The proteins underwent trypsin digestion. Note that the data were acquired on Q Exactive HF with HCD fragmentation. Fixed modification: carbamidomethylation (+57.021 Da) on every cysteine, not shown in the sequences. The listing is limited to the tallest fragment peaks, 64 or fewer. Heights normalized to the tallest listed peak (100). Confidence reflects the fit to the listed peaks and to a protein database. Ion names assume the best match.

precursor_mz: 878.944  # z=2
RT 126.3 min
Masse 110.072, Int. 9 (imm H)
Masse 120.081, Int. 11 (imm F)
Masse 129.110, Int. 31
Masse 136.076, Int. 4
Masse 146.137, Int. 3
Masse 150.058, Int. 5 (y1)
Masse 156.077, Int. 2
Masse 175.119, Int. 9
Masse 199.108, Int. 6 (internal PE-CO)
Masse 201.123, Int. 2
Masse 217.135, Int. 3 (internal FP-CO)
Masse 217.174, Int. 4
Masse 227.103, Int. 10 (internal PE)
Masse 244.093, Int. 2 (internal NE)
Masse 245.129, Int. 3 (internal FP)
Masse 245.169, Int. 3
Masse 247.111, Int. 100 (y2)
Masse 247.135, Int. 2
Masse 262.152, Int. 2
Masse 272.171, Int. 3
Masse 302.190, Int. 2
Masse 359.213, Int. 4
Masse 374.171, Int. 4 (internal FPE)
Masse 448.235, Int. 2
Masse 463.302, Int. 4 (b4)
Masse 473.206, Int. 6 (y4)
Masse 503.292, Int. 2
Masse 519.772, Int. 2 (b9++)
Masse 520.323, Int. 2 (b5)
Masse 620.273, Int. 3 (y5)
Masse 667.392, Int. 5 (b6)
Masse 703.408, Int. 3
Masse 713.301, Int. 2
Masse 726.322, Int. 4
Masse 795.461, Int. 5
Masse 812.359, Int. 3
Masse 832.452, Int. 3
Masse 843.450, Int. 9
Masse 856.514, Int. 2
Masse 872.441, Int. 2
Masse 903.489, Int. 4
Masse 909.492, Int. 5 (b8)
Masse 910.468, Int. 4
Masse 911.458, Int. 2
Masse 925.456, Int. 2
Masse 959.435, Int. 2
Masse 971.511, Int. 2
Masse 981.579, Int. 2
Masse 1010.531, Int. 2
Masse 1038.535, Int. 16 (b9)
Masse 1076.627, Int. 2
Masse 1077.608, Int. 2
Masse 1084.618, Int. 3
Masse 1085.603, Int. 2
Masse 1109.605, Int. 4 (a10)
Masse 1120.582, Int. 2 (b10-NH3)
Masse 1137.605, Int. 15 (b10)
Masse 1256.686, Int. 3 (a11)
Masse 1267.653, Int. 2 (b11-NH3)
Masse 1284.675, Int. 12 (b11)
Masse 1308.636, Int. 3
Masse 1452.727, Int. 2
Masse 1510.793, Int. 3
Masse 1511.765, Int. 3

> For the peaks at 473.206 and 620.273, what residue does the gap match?
Gap of 147.067 observed, consistent with residue mass 147.068 for phenylalanine (F).

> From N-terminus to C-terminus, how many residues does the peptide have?
Length: 15 residues.

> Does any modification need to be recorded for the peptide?
Nope.

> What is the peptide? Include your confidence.
  ILVHGFQNEVFPEPM, confident, 99%

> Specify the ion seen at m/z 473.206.
Peak m/z 473.206 -> y4: the last 4 residues (PEPM), charge 1+.

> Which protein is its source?
Immunoglobulin superfamily member 21 (IGSF21, Q96ID5), residues 361 to 375.

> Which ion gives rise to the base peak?
That peak, m/z 247.111, is y2: the last 2 residues (PM), charge 1+.

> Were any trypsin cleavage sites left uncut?
Missed cleavages: none.